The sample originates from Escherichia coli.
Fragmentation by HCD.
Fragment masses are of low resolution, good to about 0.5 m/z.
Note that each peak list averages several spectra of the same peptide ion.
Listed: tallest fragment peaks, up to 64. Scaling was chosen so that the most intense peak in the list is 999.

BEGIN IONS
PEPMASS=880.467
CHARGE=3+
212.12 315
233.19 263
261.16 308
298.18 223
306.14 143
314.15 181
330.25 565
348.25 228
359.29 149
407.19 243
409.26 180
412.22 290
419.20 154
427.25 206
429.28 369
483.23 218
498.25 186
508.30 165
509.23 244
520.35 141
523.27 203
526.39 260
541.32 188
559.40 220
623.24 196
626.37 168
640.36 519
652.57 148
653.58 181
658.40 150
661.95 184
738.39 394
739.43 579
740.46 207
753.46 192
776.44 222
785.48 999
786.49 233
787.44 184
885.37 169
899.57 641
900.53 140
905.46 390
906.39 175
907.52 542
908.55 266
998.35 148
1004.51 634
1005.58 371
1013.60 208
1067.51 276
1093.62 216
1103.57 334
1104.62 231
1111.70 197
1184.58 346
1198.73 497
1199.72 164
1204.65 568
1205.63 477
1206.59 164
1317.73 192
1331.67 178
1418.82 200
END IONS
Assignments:
mz,ion
306.14,y2 +MR
407.19,y3 +T
520.35,y4 +L
776.44,y6 +QQ
905.46,y7 +E
1004.51,y8 +V
1103.57,y9 +V
1204.65,y10 +T
1317.73,y11 +L
1418.82,y12 +T
626.37,b6
739.43,b7 +I
907.52,b9 +PA
1093.62,b10 +W
661.95,b12^2 +QT
740.46,b7 isotope
906.39,y7 isotope
908.55,b9 isotope
1005.58,y8 isotope
1104.62,y9 isotope
1205.63,y10 isotope
Putative IDs:
1. VPLSNDIPAWQTLTVVEQQLTMR: confident, 99%
Formula: C117H191N31O36S
Monoisotopic mass: 2638.3789 Da
Cleavages seen: 14 of 22
Protein match: Ribonucleoside-diphosphate reductase 2 subunit beta (nrdF, P37146)
Position in protein: 36-58
Order taken from the database: V1-D6, P8-A9, M22-R23